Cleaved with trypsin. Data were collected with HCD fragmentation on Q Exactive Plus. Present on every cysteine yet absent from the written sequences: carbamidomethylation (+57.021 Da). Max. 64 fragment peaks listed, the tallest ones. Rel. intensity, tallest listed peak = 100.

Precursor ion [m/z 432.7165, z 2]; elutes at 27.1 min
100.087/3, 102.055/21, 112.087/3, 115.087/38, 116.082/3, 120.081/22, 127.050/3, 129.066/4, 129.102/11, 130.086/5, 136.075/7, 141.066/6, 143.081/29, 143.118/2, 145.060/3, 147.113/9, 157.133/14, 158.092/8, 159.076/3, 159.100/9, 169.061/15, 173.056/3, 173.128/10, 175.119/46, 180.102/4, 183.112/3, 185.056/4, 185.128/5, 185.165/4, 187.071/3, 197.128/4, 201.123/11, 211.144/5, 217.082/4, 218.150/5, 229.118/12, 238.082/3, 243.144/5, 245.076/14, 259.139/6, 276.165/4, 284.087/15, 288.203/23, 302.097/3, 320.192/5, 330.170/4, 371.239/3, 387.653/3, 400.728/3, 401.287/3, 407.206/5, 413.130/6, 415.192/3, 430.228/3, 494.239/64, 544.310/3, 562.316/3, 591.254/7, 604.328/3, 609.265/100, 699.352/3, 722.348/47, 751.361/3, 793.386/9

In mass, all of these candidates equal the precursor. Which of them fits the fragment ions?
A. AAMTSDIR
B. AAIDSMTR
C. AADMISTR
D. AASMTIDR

B, AAIDSMTR. A count of matched b and y ions gives 5 for A, 8 for B, 5 for C and 4 for D.

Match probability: 99%
Annotated peaks:
175.119,y1
276.165,y2
407.206,y3
494.239,y4
609.265,y5
722.348,y6
793.386,y7
143.081,b2
158.092,y1-NH3
259.139,y2-NH3
591.254,y5-H2O
115.087,a2
157.133,internal-AI-CO
185.128,internal-AI
201.123,internal-ID-CO
229.118,internal-ID
112.087,imm. R-NH3